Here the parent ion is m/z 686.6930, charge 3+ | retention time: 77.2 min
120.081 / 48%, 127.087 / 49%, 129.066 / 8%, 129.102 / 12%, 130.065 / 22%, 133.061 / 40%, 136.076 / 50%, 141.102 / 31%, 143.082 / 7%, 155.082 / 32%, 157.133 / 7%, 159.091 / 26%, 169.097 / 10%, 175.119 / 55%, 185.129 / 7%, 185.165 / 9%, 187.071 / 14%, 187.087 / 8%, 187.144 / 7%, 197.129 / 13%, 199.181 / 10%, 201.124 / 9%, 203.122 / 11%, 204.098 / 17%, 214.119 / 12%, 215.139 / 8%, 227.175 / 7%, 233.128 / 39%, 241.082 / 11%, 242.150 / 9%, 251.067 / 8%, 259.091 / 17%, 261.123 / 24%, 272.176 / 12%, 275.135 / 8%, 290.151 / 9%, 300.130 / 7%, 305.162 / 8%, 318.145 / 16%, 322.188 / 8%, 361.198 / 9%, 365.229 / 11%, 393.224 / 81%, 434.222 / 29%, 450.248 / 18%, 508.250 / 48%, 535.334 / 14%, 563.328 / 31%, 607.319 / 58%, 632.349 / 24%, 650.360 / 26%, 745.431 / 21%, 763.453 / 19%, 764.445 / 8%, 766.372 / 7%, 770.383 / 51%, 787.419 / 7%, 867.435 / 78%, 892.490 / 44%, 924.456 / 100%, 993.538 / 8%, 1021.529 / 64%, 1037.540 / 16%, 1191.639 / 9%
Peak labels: y8 (924.46) | b4 (393.22) | y7 (867.44) | b10 (1021.53) | y5 (607.32) | y1 (175.12) | y6 (770.38) | Imm-Y (136.08) | GP-CO internal (127.09) | Imm-F (120.08) | y4 (508.25) | b9 (892.49) | PY-CO internal (233.13) | GP internal (155.08) | b6 (563.33) | y7++ (434.22) | b7 (650.36) | PY internal (261.12) | b7-H2O (632.35) | b8-H2O (745.43) | b8 (763.45) | b5 (450.25) | EE internal (259.09) | y9 (1037.54) | GPY internal (318.15) | DA internal (187.07) | a6 (535.33) | a4 (365.23) | EE-H2O internal (241.08) | b12 (1191.64) | LS internal (201.12) | y2 (322.19) | a10 (993.54) | y2-NH3 (305.16) | a2 (157.13) | b2 (185.13)
Likeliest peptide: ALAHGLSLEEIGPYVDAFR (0.99)
Chemical formula: C94H144N24O28 | Monoisotopic mass: 2057.0582 Da | Matched intensity: 77% | Backbone bonds with an ion: 15 of 18 | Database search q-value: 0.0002 | Protein: aspartate--tRNA ligase (PTSG_04498, F2U8R0) | Species: Salpingoeca rosetta

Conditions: The digest was prepared with trypsin.